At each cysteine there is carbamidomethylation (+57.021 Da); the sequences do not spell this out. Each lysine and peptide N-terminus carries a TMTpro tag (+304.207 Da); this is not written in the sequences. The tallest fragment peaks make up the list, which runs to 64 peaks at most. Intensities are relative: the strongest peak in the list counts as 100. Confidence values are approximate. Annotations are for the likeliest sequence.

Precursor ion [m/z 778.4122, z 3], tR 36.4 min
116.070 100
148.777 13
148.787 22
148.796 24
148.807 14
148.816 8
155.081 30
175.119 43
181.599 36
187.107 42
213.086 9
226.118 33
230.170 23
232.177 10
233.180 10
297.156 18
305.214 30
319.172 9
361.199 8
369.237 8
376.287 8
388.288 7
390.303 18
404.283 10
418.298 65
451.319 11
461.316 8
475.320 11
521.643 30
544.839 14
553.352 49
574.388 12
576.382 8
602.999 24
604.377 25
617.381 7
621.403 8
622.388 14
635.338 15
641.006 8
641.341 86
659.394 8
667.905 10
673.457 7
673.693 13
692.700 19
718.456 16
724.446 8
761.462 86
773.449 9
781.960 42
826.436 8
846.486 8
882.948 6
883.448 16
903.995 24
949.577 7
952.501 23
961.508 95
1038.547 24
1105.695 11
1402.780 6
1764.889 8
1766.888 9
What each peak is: y1 at 116.070, y2 at 187.107, b1 at 461.316, b4 at 1105.695, b4++ at 553.352, b5++ at 617.381, b6++ at 667.905, b7++ at 724.446, b8++ at 781.960, b9++ at 846.486, b10++ at 903.995, b11++ at 961.508, b13++ at 1038.547, y4-H2O at 297.156, b4-NH3++ at 544.839, b6-NH3++ at 659.394, b8-NH3++ at 773.449, b11-H2O++ at 952.501, int(PGA) at 226.118, whole tag at 305.214
Proposed sequence: RKPDQTLDEDDPGAAP (confidence 99%)
Modifications: only the fixed ones; Chemical formula: C87[13C]14H163N23[15N]4O35; Monoisotopic mass: 2332.2156 Da; Intensity explained: 41%; Bond coverage: 12 of 15; Cleavage: one end was not made by the enzyme

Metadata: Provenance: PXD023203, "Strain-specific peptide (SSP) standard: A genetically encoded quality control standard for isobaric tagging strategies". Organism(s): Mus musculus. Experimental condition: material: liver; mixed channels: liver from 8 mouse strains (129S1/SvImJ, A/J, C57BL/6J, CAST/EiJ, NOD/ShiLtJ, NZO/HlLtJ, PWK/PhJ, WSB/EiJ). Cleaved with trypsin. Recorded with HCD fragmentation (instrument: Orbitrap Eclipse).